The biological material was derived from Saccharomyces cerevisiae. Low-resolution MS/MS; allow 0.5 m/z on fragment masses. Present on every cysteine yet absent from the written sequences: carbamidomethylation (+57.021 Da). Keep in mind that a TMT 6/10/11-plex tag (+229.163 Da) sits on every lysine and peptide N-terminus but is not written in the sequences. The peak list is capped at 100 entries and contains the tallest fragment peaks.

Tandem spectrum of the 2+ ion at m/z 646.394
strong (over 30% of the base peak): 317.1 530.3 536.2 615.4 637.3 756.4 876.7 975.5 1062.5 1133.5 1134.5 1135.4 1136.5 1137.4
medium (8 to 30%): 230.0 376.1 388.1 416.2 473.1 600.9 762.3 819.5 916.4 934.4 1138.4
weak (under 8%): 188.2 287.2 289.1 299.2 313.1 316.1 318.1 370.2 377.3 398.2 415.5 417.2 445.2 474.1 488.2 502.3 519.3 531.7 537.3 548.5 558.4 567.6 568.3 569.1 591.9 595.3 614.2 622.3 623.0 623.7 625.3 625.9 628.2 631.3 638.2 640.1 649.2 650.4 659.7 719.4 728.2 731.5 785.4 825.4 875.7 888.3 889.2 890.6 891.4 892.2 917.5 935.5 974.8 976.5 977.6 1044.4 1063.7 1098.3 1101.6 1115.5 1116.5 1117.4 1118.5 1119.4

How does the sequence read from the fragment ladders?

For precursor m/z 646.394 and charge 2+: neutral mass 1290.773 Da.

y ions, from the C-terminus, starting at water plus a proton (19.018):
y1 376.1: +357.1 = K(+229.16)
y2 536.2: +160.1 = C(+57.02)
y3 649.2: +113.0 = L/I
y4 762.3: +113.1 = L/I
y5 819.5: +57.2 = G
y6 876.7: +57.2 = G
y7 975.5: +98.8 = V
Spacing between the final y ion and MH+: 316.3 = S with the terminal +229.16

b series from the N-terminal end, starting value H+ (1.007):
b1 317.1: +316.1 = S with the terminal +229.16
b2 416.2: +99.1 = V
b3 473.1: +56.9 = G
b4 530.3: +57.2 = G
b6 756.4: +226.1 = a gap that may be E + P, or L/I + L/I (this step gives no order)
b7 916.4: +160.0 = C(+57.02)
(MH+ - H2O) less the final b ion: 357.4 = K(+229.16)

This spectrum was matched to SVGGLLCK, which has a computed mass of 1290.774 Da. The masses do not tell L from I, so that choice is not read from the ladders.

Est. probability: 99%
Assigned peaks: 289.1 (a1), 317.1 (b1), 376.1 (y1), 377.3 (y1 13C), 388.1 (a2), 398.2 (b2-H2O), 416.2 (b2), 417.2 (b2 13C), 445.2 (a3), 473.1 (b3), 474.1 (b3 13C), 530.3 (b4), 536.2 (y2), 537.3 (y2 13C), 631.3 (y3-H2O), 637.3 (prec-H2O++), 649.2 (y3), 650.4 (y3 13C), 756.4 (b6), 762.3 (y4), 819.5 (y5), 876.7 (y6), 916.4 (b7), 917.5 (b7 13C), 975.5 (y7), 976.5 (y7 13C)